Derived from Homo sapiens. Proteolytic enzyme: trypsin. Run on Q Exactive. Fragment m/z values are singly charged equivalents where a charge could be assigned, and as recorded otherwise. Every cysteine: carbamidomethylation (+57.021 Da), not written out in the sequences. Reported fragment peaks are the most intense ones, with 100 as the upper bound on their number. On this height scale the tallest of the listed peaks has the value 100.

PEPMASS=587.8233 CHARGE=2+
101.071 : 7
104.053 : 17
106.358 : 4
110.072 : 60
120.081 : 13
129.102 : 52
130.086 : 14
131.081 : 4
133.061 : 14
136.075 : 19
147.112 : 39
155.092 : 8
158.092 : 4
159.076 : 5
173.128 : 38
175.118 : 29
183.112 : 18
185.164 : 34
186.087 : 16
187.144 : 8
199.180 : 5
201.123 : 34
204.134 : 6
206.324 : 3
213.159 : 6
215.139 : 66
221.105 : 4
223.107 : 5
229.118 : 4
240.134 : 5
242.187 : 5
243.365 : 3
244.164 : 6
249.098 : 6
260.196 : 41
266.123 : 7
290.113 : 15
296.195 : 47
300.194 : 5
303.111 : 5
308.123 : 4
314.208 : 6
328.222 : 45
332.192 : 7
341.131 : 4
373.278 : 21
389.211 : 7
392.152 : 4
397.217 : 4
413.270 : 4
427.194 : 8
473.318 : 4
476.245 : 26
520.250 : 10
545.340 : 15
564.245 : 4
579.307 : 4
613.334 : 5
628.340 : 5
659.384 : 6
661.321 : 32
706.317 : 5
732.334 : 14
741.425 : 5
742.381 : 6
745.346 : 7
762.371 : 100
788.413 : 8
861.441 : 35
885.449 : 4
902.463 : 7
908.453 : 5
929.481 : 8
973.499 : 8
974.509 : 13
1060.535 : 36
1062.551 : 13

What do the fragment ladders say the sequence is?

The precursor sits at m/z 587.8233 with charge 2+, so the neutral mass is 1173.632 Da.

y ions: C-terminus first, starting mass water plus a proton (19.018):
y1 147.112: +128.094 = K
y2 204.134: +57.022 = G
y3 332.192: +128.058 = Q
y4 389.211: +57.019 = G
y5 476.245: +87.034 = S
y7 661.321: +185.076 = a gap that could be A + N, or G + Q
y8 762.371: +101.050 = T
y9 861.441: +99.070 = V
From: last y ion; to: whole peptide (MH+); difference: 313.20 = an open gap

Reading from the N-terminal end, the b series starts at a proton (1.007):
b2 201.123: +200.116 = a gap that could be L/I + S, or T + V
b3 314.208: +113.085 = L/I
b4 413.270: +99.062 = V

Partial sequence: <gap 200.116>LVT<gap 185.076>SGQGK. Mass does not tell L from I, so L stands for either.

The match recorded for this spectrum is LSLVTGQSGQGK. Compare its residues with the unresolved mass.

200.116 Da is LS, whose residues add up to 200.116.
185.076 Da is GQ, whose residues add up to 185.080.
Peptide mass: 1173.635 Da (calculated).

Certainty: firm
Peak assignments: 101.071 [immonium Q]; 129.102 [y1-H2O]; 130.086 [y1-NH3]; 147.112 [y1]; 173.128 [a2]; 183.112 [b2-H2O]; 201.123 [b2]; 204.134 [y2]; 296.195 [b3-H2O]; 300.194 [internal-SLV]; 314.208 [b3]; 332.192 [y3]; 389.211 [y4]; 413.270 [b4]; 476.245 [y5]; 579.307 [prec-NH3²⁺]; 661.321 [y7]; 745.346 [y8-NH3]; 762.371 [y8]; 861.441 [y9]